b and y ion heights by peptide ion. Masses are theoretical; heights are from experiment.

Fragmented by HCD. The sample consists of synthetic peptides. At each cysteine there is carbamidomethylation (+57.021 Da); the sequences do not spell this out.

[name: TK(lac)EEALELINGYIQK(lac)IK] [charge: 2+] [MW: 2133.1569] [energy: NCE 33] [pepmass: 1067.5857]
(147.113, 38) = y1
(260.197, 20) = y2
(302.171, 100) = b2
(431.214, 23) = b3
(460.313, 20) = y3
(560.256, 18) = b4
(588.372, 14) = y4
(607.319, 12) = b10++
(631.293, 8) = b5
(701.456, 8) = y5
(744.377, 11) = b6
(1035.583, 39) = y8
(1148.667, 24) = y9
(1261.751, 25) = y10
(1270.652, 11) = b11

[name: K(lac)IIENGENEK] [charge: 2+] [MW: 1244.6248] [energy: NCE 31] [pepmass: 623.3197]
(147.113, 11) = y1
(276.155, 9) = y2
(314.207, 51) = b2
(364.203, 1) = b6++
(390.198, 16) = y3
(427.292, 14) = b3
(428.724, 1) = b7++
(466.720, 1) = y8++
(519.241, 3) = y4
(550.267, 1) = b9++
(556.334, 2) = b4
(576.262, 18) = y5
(670.377, 3) = b5
(690.305, 25) = y6
(727.398, 1) = b6
(819.348, 39) = y7
(856.441, 1) = b7
(932.432, 100) = y8
(970.484, 1) = b8
(1045.516, 13) = y9
(1099.527, 1) = b9

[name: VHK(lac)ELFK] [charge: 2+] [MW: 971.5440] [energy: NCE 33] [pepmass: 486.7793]
(147.113, 41) = y1
(237.135, 33) = b2
(294.181, 20) = y2
(407.265, 7) = y3
(437.245, 100) = y6++
(437.251, 100) = b3
(536.308, 9) = y4
(566.293, 8) = b4
(736.424, 49) = y5
(873.483, 10) = y6